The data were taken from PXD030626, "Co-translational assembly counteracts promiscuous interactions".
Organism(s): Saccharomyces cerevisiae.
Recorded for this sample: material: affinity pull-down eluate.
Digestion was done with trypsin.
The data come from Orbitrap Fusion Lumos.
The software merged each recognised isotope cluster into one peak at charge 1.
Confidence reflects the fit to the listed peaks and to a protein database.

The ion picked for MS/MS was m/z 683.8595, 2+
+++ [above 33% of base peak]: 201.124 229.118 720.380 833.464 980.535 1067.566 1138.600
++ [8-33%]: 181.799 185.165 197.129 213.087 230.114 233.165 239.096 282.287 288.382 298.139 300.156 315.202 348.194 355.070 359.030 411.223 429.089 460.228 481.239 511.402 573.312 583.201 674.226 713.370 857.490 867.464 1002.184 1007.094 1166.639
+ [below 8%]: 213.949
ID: DIASFLFLNNGR
Posterior probability: 0.99
Runners-up: none
Mods: none
Chemical formula: C62H95N17O18
Mass error: +0.3 ppm
Bond coverage: 7 of 11
Taxon: Saccharomyces cerevisiae
Observed mass: 1365.704 Da
Order not fixed by the main ion series: D1-I2, N9-R12
Fragment annotation: 201.124 a2+, 229.118 b2+, 300.156 b3+, 348.194 internal SFL, 460.228 y4+, 573.312 y5+, 720.380 y6+, 833.464 y7+, 980.535 y8+, 1067.566 y9+, 1138.600 y10+